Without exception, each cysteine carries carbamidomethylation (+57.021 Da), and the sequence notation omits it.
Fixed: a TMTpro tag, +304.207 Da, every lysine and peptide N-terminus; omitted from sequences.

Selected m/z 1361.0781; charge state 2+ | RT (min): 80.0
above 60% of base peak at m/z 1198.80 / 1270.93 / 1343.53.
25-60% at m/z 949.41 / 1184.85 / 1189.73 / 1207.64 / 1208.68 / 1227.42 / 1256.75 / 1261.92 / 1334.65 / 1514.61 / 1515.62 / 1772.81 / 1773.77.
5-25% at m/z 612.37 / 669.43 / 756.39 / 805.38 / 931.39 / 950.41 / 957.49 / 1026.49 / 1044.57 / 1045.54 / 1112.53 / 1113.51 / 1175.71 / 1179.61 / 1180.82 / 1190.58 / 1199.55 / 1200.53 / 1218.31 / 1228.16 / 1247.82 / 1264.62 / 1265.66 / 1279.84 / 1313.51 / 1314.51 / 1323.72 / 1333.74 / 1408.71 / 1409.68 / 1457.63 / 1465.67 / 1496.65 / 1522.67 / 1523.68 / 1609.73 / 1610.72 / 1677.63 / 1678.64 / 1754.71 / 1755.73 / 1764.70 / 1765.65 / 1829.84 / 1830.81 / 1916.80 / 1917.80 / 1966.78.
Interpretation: GSYGSGGSSYGSGGGSYGSGGGGGGHGSY
Certainty: 99%
Lower-ranked matches: none
Cleavages seen: 17 of 28; Protein match: Keratin, type II cytoskeletal 1 (KRT1, P04264); Location: 550-578; Protein's organism: Homo sapiens
Peaks accounted for:
612.37 b(3)
669.43 b(4)
756.39 b(5)
805.38 y(10)
931.39 y(12)-H2O
949.41 y(12)
950.41 y(12) isotope
957.49 b(8)
1026.49 b(9)-H2O
1044.57 b(9)
1045.54 b(9) isotope
1112.53 y(13)
1113.51 y(13) isotope
1179.61 a(10)
1189.73 b(10)-H2O or b(26)-H2O++
1198.80 b(26)++
1199.55 y(14)
1200.53 y(14) isotope
1207.64 b(10)
1208.68 b(10) isotope
1227.42 b(27)++
1256.75 y(15)
1264.62 b(11)
1265.66 b(11) isotope
1270.93 b(28)++
1313.51 y(16)
1323.72 a(12)
1333.74 b(12)-H2O
1408.71 b(13)
1409.68 b(13) isotope
1457.63 y(18)
1465.67 b(14)
1496.65 y(19)-H2O
1514.61 y(19)
1515.62 y(19) isotope
1522.67 b(15)
1523.68 b(15) isotope
1609.73 b(16)
1610.72 b(16) isotope
1677.63 y(20)
1678.64 y(20) isotope
1764.70 y(21)
1765.65 y(21) isotope
1772.81 b(17)
1773.77 b(17) isotope
1829.84 b(18)
1830.81 b(18) isotope
1916.80 b(19)
1917.80 b(19) isotope

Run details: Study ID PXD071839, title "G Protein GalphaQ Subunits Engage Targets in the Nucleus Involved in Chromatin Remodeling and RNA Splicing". Biological source: Homo sapiens. The sample: strain: HEK293A; material: cells; extract: streptavidin pulldown of biotinylated proteins; multiplexed conditions: Galphaq(Q209L)-TurboID, Galphaq(wild type)-TurboID, TurboID-CaaX control. The protease here was trypsin. Spectra were recorded on Orbitrap Fusion using CID fragmentation. Fragment masses are of low resolution, good to about 0.5 m/z.